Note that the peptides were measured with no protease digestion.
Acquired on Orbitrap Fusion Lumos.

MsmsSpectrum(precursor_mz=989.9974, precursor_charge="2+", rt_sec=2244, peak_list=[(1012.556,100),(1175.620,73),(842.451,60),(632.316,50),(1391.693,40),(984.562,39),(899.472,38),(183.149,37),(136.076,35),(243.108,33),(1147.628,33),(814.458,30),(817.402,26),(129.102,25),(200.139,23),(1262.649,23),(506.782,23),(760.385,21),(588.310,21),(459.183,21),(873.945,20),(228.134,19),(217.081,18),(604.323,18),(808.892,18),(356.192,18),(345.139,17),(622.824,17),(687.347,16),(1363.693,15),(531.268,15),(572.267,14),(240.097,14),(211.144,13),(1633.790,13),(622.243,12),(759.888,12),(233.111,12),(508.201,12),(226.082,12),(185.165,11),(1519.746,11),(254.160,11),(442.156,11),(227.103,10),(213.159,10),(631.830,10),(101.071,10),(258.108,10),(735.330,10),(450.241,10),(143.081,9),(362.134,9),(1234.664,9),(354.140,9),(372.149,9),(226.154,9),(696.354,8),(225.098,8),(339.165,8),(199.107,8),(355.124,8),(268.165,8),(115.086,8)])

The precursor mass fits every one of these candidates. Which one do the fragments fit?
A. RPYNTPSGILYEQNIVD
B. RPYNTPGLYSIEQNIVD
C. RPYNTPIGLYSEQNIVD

Selected: C, RPYNTPIGLYSEQNIVD.

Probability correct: 0.99
Assignments: 233.111 -> y2+ | 254.160 -> b2+ | 531.268 -> b4+ | 632.316 -> b5+ | 842.451 -> b7+ | 899.472 -> b8+ | 450.241 -> b8++ | 1012.556 -> b9+ | 506.782 -> b9++ | 1175.620 -> b10+ | 1262.649 -> b11+ | 631.830 -> b11++ | 1391.693 -> b12+ | 696.354 -> b12++ | 1519.746 -> b13+ | 760.385 -> b13++ | 1633.790 -> b14+ | 817.402 -> b14++ | 873.945 -> b15++ | 622.824 -> b11-H2O++ | 687.347 -> b12-H2O++ | 808.892 -> b14-NH3++ | 604.323 -> a5+ | 814.458 -> a7+ | 984.562 -> a9+ | 1147.628 -> a10+ | 1234.664 -> a11+ | 1363.693 -> a12+ | 183.149 -> int. PI-CO | 185.165 -> int. IV-CO | 199.107 -> int. TP | 200.139 -> int. NI-CO | 211.144 -> int. PI | 213.159 -> int. IV | 217.081 -> int. SE | 228.134 -> int. NI | 240.097 -> int. EQ-H2O | 243.108 -> int. QN | 258.108 -> int. EQ | 268.165 -> int. PIG | 345.139 -> int. SEQ | 354.140 -> int. EQN-H2O | 356.192 -> int. QNI | 372.149 -> int. EQN | 459.183 -> int. SEQN | 508.201 -> int. YSEQ | 101.071 -> immonium Q | 136.076 -> immonium Y